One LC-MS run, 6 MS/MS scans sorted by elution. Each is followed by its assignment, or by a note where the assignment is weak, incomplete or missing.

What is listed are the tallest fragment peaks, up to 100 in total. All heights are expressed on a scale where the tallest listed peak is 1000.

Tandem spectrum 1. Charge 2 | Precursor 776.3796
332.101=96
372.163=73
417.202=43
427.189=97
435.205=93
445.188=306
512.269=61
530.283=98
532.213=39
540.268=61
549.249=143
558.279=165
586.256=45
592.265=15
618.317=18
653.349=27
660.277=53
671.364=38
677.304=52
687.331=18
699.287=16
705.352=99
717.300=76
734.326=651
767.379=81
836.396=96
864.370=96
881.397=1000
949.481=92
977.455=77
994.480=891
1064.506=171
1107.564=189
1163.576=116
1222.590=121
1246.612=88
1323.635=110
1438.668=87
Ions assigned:
435.205: y4+
549.249: y5+ +N
677.304: y6+ +Q
734.326: y7+ +G
881.397: y8+ +F
994.480: y9+ +L
1107.564: y10+ +I
1222.590: y11+ +D
1323.635: y12+ +T
1438.668: y13+ +D
558.279: b5+
671.364: b6+ +L
660.277: y6-NH3+
717.300: y7-NH3+
864.370: y8-NH3+
977.455: y9-NH3+
540.268: b5-H2O+
653.349: b6-H2O+
530.283: a5+
767.379: precursor-H2O++
First choice: LDTDILFGQNAGC[+57.0215]K - near certain
Theoretical neutral mass: 1550.7399 Da
Precursor error: +3.1 ppm

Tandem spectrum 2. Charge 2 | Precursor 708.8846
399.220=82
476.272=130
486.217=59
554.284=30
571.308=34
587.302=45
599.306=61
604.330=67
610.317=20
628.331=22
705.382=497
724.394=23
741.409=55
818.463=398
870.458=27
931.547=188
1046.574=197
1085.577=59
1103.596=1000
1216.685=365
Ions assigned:
476.272: y4+
604.330: y5+ +Q
705.382: y6+ +T
818.463: y7+ +I
931.547: y8+ +L
1046.574: y9+ +D
1103.596: y10+ +G
1216.685: y11+ +I
486.217: b5+
599.306: b6+ +L
587.302: y5-NH3+
1085.577: y10-H2O+
571.308: a6+
First choice: AEIGDLITQLESK - near certain
Theoretical neutral mass: 1415.7508 Da
Precursor error: +2.7 ppm

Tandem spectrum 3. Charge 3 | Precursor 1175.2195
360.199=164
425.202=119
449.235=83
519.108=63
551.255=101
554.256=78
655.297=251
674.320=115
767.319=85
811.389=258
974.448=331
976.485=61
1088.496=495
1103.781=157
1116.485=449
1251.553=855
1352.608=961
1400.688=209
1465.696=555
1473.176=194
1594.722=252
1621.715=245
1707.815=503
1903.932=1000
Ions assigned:
425.202: y3+ +YDK
554.256: y4+ +E
655.297: y5+ +T
811.389: y7+ +GV
974.448: y8+ +Y
1088.496: y9+ +N
1251.553: y10+ +Y
1352.608: y11+ +T
1465.696: y12+ +L
1594.722: y13+ +E
1707.815: y14+ +L
1903.932: y16+ +PV
449.235: b4+
First choice: YTIAMM[+15.9949]GYGPEDKFPVLELTYNYGVTEYDK - toss-up or YTIAM[+15.9949]MGYGPEDKFPVLELTYNYGVTEYDK - long shot
Too few site-determining ions to place the modification firmly.

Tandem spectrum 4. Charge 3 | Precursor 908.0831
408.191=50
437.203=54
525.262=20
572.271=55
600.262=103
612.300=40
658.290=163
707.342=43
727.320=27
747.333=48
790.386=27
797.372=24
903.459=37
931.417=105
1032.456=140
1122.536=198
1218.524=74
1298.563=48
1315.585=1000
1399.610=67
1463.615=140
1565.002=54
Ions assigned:
525.262: y5+
612.300: y6+ +S
727.320: y7+ +D
931.417: y9+ +GF
1032.456: y10+ +T
1218.524: y12+ +GE
1315.585: y13+ +P
658.290: y13++
437.203: b4+
600.262: b5+ +Y
747.333: b6+ +F
1298.563: y13-NH3+
572.271: a5+
408.191: int. PYF
707.342: int. PYFVAE
First choice: [-17.0265]-QVEPYFVAETIM[+15.9949]PGETGFDSYGASK - very likely
Theoretical neutral mass: 2721.2156 Da
Precursor error: +4.4 ppm

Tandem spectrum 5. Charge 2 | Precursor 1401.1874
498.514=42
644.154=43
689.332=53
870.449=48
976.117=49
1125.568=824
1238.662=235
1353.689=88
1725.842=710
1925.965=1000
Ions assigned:
870.449: y7+
1125.568: y10+ +PGT
1238.662: y11+ +I
1353.689: y12+ +D
1725.842: y16+
1925.965: y18+ +SI
First choice: AAFDSVDGISIGSLDDIPGTSVTNFFR - toss-up

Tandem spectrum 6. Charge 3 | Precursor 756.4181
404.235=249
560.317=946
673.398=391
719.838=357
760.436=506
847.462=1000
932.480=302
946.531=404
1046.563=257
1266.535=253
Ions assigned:
560.317: y6+
673.398: y7+ +I
760.436: y8+ +S
847.462: y9+ +S
946.531: y10+ +V
932.480: b9+
First choice: LIVDASEGFIYLVSSIGVTGAR - very likely
Theoretical neutral mass: 2266.2209 Da
Precursor error: +5.1 ppm
Species: Arabidopsis thaliana

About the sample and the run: Taxon: Arabidopsis thaliana. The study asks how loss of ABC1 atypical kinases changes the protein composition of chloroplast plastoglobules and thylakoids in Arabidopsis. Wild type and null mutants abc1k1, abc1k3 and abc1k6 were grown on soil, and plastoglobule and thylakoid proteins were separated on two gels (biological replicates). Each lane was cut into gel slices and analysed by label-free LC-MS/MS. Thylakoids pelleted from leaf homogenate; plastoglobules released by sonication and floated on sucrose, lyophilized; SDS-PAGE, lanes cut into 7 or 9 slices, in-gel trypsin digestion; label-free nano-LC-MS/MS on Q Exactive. Sample details: strain: Col-0; time: 2.5 weeks growth; medium: soil, 16 hour photoperiod. Cleaved with trypsin. What were the spectra measured on? Q Exactive.